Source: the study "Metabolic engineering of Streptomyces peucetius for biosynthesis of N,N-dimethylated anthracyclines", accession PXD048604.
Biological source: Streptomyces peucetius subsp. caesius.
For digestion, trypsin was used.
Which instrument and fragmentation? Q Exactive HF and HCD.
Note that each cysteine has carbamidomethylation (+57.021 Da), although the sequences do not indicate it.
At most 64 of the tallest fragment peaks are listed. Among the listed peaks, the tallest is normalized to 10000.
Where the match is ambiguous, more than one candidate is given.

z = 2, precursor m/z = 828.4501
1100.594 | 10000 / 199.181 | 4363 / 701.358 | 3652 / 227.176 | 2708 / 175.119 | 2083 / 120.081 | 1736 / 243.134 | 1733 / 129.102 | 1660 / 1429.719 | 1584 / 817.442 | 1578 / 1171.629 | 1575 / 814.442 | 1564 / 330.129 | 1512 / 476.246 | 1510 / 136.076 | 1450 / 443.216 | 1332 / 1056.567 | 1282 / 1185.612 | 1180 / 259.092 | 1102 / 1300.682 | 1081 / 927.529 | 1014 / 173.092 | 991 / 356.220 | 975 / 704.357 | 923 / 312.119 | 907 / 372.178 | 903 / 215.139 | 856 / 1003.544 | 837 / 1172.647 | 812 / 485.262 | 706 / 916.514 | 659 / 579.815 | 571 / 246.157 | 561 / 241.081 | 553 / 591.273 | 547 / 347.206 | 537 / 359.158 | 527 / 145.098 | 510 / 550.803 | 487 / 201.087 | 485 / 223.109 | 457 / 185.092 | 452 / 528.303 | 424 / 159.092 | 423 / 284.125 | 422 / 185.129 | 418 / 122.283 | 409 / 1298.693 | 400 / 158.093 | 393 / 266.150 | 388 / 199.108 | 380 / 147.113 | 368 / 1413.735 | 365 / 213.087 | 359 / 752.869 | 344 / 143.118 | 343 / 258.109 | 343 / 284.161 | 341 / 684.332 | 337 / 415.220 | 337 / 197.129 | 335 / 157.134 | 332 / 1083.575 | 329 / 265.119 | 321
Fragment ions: 145.098 = int. AT-CO, 158.093 = y1-NH3, 173.092 = int. AT, 175.119 = y1, 185.092 = int. PS, 199.181 = a2, 201.087 = int. EA, 215.139 = int. IE-CO, 227.176 = b2, 241.081 = int. EE-H2O, 243.134 = int. IE, 259.092 = int. EE, 266.150 = int. PSV-H2O, 284.161 = int. PSV, 312.119 = int. EEA-H2O, 330.129 = int. EEA, 347.206 = y3, 356.220 = b3, 372.178 = int. IEE, 443.216 = int. IEEA, 476.246 = y4, 485.262 = b4, 550.803 = y10++, 591.273 = y5, 704.357 = y6, 817.442 = y7, 916.514 = y8, 1003.544 = y9, 1083.575 = y10-NH3, 1100.594 = y10, 1171.629 = y11, 1300.682 = y12, 1429.719 = y13
Matches:
  IIEEAPSVLLDEATR [0.99]
Elemental formula: C72H122N18O26; Theoretical neutral mass: 1654.8778 Da; Cleavages seen: 12 of 14; Protein: biotin carboxylase (OGH68_12650, A0ABY6IJZ7); Position in protein: 238-252; Species: Streptomyces peucetius